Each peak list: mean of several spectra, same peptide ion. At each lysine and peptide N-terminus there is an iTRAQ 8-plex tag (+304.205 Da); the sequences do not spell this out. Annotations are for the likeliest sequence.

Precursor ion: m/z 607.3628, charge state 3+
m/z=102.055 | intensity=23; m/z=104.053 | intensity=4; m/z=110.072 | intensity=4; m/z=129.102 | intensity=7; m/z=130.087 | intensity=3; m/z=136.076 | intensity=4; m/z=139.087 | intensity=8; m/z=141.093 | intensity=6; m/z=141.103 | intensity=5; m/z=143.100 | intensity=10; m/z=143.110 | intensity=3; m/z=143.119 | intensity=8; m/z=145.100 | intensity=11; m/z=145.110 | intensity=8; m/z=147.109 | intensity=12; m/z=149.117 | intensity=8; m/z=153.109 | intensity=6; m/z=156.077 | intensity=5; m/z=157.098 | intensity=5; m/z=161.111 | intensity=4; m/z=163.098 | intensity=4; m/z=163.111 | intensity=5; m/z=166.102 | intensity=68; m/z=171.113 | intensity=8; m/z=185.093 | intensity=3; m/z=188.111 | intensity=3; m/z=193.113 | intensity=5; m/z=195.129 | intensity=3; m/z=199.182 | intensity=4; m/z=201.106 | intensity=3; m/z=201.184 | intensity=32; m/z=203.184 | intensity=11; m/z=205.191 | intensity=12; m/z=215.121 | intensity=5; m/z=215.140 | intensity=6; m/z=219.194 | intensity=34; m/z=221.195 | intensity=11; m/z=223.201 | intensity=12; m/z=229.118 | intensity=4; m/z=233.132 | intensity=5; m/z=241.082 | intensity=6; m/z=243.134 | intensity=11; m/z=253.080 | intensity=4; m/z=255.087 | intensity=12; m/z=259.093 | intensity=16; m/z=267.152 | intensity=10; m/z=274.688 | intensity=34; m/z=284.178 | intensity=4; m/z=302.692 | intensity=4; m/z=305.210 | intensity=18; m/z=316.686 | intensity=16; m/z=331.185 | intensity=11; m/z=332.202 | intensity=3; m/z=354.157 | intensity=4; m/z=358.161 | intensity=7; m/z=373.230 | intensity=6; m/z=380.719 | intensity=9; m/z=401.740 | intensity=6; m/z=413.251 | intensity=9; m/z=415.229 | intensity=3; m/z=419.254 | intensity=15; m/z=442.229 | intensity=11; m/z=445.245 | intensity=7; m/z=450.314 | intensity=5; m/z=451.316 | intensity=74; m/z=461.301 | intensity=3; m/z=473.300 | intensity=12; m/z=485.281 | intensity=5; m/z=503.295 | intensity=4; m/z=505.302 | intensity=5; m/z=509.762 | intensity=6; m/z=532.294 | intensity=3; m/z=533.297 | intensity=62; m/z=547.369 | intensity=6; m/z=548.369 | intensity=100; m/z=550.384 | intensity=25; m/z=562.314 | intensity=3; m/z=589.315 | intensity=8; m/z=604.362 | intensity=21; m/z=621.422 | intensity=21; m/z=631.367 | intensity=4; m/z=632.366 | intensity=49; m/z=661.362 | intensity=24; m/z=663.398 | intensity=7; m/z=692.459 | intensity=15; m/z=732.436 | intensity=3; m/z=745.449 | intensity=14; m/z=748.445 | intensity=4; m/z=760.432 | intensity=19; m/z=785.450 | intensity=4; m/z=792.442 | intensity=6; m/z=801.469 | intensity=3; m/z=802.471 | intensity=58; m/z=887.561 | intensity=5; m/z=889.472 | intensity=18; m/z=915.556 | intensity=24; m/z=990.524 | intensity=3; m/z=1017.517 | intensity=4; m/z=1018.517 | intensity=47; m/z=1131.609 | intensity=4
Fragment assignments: y1 +K 451.316; y2 +P 548.369; y2^2 274.688; y3 +D 663.398; y3^2 332.202; y4 +E 792.442; b1 +N 419.254; b2 +N 533.297; b3 +V 632.366; b4 +I 745.449; b5 +G 802.471; b6 +L 915.556; b5-NH3 785.450; a2 505.302; a6 887.561; internal LED 358.161; immonium E 102.055; cleaved tag 305.210
Suggested sequence: NNVIGLLEDPK (very high)
PTMs: only the fixed ones
Molecular formula: C67[13C]14H138N20[15N]2O24
Calculated monoisotopic mass: 1819.0665 Da
Explained intensity: 39%
Cleavages seen: 10 of 10
Protein match: Tryptophan--tRNA ligase (trpS, P00954)
Location: 204-214
Species: Escherichia coli
Order taken from the database: none

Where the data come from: The origin of the sample is Escherichia coli. Which fragmentation method? HCD.